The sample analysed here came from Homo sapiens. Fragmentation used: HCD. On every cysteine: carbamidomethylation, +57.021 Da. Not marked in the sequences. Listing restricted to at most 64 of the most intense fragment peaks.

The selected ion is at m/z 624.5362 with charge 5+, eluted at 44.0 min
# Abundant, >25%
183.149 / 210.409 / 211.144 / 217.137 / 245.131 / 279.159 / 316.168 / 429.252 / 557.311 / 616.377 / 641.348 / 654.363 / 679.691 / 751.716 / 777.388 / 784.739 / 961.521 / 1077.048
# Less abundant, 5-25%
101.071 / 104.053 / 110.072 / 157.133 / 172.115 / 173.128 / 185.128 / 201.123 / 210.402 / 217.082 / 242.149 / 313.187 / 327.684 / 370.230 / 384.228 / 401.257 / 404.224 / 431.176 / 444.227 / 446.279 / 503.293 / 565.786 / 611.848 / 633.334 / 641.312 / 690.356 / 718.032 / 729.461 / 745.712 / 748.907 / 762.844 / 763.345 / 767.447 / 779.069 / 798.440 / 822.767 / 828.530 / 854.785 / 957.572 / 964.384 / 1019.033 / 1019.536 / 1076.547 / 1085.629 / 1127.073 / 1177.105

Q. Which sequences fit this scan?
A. {"MIALQPLVTDDPTQVHHHQEVILVQTR": 0.99}

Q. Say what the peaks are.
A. {"101.07": "imm. Q", "104.05": "imm. M", "110.07": "imm. H", "157.13": "int IA-CO", "173.13": "int VT-CO", "183.15": "int PL-CO", "185.13": "int IA", "201.12": "int VT", "211.14": "int PL", "217.08": "int TD", "217.14": "a2", "242.15": "int LQ", "245.13": "b2", "313.19": "int ALQ", "316.17": "b3", "401.26": "a4", "404.22": "y3", "429.25": "b4", "431.18": "int VTDD", "503.29": "y4", "557.31": "b5", "611.85": "y10 2+", "616.38": "y5", "641.31": "int PLVTDD", "641.35": "y16 3+", "654.36": "b6", "679.69": "y17 3+", "718.03": "y18 3+", "729.46": "y6", "748.91": "y12 2+", "751.72": "y19 3+", "767.45": "b7", "784.74": "y20 3+", "798.44": "y13 2+", "828.53": "y7", "854.79": "y22 3+", "957.57": "y8", "961.52": "y16 2+", "1019.03": "y17 2+", "1019.54": "y17 2+ 13C", "1076.55": "y18 2+", "1077.05": "y18 2+ 13C", "1085.63": "y9", "1127.07": "y19 2+"}